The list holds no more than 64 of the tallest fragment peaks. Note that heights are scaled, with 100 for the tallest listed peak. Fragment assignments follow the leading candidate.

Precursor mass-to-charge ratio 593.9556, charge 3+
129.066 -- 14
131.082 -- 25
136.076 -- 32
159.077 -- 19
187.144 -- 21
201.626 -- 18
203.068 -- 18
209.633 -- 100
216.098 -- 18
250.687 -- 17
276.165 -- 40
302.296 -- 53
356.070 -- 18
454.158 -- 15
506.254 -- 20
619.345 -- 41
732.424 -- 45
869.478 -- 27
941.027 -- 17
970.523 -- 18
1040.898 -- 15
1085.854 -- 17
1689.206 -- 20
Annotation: y2 +TR = 276.17, y4 +TE = 506.25, y5 +L = 619.35, y6 +I = 732.42, y7 +H = 869.48, y8 +T = 970.52, b2 +AS = 159.08, a2 = 131.08, internal TN = 216.10, immonium Y = 136.08
What it could be: {"ASTNDASYTHILTETR": "probable, 90%"}
Calculated monoisotopic mass: 1778.8435 Da | Precursor mass error: +0.8 ppm | Bonds covered: 7 of 15 | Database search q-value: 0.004 | Neutral mass: 1778.845 Da | Termini: one end was not made by the enzyme | Residues the ladder does not order: A1-S2, T3-Y8, T13-E14, T15-R16

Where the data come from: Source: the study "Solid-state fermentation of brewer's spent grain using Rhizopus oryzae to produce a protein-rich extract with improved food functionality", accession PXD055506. Species listed for the study: Hordeum vulgare and Rhizopus arrhizus. Conditions of this sample: treatment: solid-state fermentation with Rhizopus oryzae; material: brewer's spent grain. Peptides were generated by digestion with trypsin. Precursors were fragmented using HCD; instrument: Q Exactive HF.